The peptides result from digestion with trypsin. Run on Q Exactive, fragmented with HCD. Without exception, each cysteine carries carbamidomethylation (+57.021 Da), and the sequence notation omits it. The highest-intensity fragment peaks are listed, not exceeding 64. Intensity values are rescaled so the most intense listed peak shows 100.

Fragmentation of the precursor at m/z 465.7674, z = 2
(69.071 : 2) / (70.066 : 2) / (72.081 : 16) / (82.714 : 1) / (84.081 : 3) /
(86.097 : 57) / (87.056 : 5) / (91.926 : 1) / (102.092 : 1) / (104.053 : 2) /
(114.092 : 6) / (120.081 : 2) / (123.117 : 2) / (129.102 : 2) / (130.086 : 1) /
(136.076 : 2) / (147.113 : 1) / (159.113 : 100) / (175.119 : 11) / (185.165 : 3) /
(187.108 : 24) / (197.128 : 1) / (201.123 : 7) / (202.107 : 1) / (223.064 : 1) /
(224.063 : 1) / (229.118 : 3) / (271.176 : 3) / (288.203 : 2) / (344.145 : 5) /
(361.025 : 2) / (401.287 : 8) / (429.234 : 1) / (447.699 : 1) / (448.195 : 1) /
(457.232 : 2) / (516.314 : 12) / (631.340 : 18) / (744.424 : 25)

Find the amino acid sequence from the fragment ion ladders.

The neutral mass is 929.520 Da for the 2+ precursor at m/z 465.7674.

From the C-terminus, the y series, with water plus one proton (19.018) as its origin:
y1 175.119: +156.101 = R
y2 288.203: +113.084 = L/I
y3 401.287: +113.084 = L/I
y4 516.314: +115.027 = D
y5 631.340: +115.026 = D
y6 744.424: +113.084 = L/I
From the last y ion to the intact peptide (MH+): 186.10 = a gap that fits S + V (order open)

Partial sequence: [gap 186.10]LDDLLR. Any L could be I.

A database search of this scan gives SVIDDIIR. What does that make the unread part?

Gap 186.10 -> SV (186.100)
Peptide mass: 929.518 Da (calculated).

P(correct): 99%
Fragment matches:
* 72.081 = imm V
* 86.097 = imm L/I
* 159.113 = a2
* 175.119 = y1
* 187.108 = b2
* 201.123 = internal ID-CO
* 229.118 = internal ID
* 271.176 = y2-NH3
* 288.203 = y2
* 344.145 = internal IDD
* 401.287 = y3
* 457.232 = internal IDDI
* 516.314 = y4
* 631.340 = y5
* 744.424 = y6